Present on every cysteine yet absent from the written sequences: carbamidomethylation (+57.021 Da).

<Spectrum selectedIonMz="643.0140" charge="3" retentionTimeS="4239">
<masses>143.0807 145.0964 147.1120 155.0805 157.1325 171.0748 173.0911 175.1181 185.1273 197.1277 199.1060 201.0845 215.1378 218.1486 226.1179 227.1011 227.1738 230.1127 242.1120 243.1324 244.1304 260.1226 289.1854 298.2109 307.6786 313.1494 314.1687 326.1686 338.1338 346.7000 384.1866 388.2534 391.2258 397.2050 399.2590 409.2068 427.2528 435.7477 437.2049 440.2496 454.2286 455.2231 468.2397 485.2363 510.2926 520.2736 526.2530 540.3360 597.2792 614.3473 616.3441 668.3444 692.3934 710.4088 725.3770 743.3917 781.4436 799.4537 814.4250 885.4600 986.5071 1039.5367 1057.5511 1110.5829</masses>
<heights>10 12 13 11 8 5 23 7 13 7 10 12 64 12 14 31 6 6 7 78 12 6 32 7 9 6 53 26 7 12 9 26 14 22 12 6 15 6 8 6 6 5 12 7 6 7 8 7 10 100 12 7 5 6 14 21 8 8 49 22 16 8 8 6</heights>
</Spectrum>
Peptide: LEALLTSAAATAAEPEVAAK
Probability: 0.99
Molecular formula: C84H143N21O30 | Bond coverage: 15 of 19 | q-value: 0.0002 | From protein: Large ribosomal subunit protein bL25 (rplY, A0A0K2G7Z5) | Residues: 192-211 | Organism: Nitrospira moscoviensis | Measured neutral mass: 1926.020 Da | Order taken from the database: L1-E2, T6-A8, P15-E16
Fragment matches: {"143.0807": "int(AA)", "145.0964": "y3++", "147.1120": "y1", "155.0805": "int(AT-H2O)", "157.1325": "int(AL-CO)", "173.0911": "int(AT)", "185.1273": "int(AL)", "199.1060": "int(EP-CO)", "201.0845": "int(EA)", "215.1378": "a2", "218.1486": "y2", "227.1011": "int(EP)", "227.1738": "int(LL)", "230.1127": "int(SAA)", "242.1120": "int(TSA-H2O)", "243.1324": "b2", "260.1226": "int(TSA)", "289.1854": "y3", "298.2109": "int(ALL)", "307.6786": "y6++", "314.1687": "b3", "326.1686": "int(PEV)", "388.2534": "y4", "397.2050": "int(PEVA)", "399.2590": "a4", "427.2528": "b4", "468.2397": "int(PEVAA)", "520.2736": "y11-H2O++", "540.3360": "b5", "614.3473": "y6", "710.4088": "b7-H2O", "725.3770": "y7-H2O", "743.3917": "y7", "781.4436": "b8-H2O", "799.4537": "b8", "814.4250": "y8", "885.4600": "y9", "986.5071": "y10", "1039.5367": "y11-H2O", "1057.5511": "y11", "1110.5829": "y12-H2O"}

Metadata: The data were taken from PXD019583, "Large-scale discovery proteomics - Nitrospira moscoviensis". The biological source of the sample is Nitrospira moscoviensis. The sample: run type: fraction series; strain: M-1; genome: NZ_CP011801.1; material: cells; medium: NOB mineral salts medium with nitrite; setting: membrane bioreactor, steady state; extract: soluble protein fraction, high pH reversed-phase fractionated; fraction: high pH fraction 5. The protein sample was treated with trypsin for digestion. The data come from Q Exactive.